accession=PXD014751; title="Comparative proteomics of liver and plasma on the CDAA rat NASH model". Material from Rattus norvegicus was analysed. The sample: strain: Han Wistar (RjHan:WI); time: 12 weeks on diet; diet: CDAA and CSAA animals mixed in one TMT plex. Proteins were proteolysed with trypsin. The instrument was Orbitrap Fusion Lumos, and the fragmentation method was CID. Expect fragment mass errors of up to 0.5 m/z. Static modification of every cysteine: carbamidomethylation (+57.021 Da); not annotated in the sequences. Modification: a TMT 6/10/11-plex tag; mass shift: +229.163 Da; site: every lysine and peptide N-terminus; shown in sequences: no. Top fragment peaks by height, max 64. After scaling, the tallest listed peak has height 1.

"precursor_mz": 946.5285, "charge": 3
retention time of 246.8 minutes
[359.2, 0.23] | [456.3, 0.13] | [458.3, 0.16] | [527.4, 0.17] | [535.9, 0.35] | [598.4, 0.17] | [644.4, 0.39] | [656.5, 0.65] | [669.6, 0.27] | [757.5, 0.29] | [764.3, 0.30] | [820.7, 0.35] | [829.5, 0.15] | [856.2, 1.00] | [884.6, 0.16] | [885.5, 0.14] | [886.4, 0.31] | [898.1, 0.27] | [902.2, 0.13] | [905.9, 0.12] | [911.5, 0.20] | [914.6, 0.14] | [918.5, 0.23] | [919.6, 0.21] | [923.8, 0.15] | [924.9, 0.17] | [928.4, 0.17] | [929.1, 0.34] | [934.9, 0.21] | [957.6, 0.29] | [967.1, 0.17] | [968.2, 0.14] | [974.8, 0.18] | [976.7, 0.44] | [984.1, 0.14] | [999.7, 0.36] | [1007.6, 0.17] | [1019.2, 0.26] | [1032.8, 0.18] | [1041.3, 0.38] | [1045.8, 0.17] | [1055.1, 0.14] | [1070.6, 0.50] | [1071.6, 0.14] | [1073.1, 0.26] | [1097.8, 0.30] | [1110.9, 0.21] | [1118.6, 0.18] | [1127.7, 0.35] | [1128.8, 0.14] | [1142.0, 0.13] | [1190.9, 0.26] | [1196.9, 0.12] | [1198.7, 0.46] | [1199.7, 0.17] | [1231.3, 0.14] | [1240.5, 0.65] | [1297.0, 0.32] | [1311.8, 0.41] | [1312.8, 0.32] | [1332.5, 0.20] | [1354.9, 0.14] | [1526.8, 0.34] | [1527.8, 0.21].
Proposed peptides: {"LLAAACQLQLN(+0.98)GNLQLELGEVLAR": "fair, 80%", "LLAAACQLQLNGN(+0.98)LQLELGEVLAR": "speculative, 15%"}
Too few site-determining ions to place the modification firmly.
Annotated peaks (first sequence): 359.2 = y3; 456.3 = b2; 458.3 = y4; 527.4 = b3; 535.9 = b8²⁺; 598.4 = b4; 644.4 = y6; 656.5 = b10²⁺; 669.6 = b5; 757.5 = y7; 764.3 = y14²⁺; 820.7 = y15²⁺; 829.5 = b6; 856.2 = b14²⁺; 884.6 = y16²⁺; 886.4 = y8; 957.6 = b7; 976.7 = b16²⁺; 999.7 = y9; 1041.3 = b17²⁺; 1070.6 = b8; 1071.6 = b8 13C; 1097.8 = b18²⁺; 1127.7 = y10; 1128.8 = y10 13C; 1190.9 = b20²⁺; 1198.7 = b9; 1199.7 = b9 13C; 1231.3 = b21-H2O²⁺; 1240.5 = b21²⁺; 1297.0 = b22²⁺; 1311.8 = b10; 1312.8 = b10 13C; 1332.5 = b23²⁺; 1354.9 = y12; 1526.8 = y14; 1527.8 = y14 13C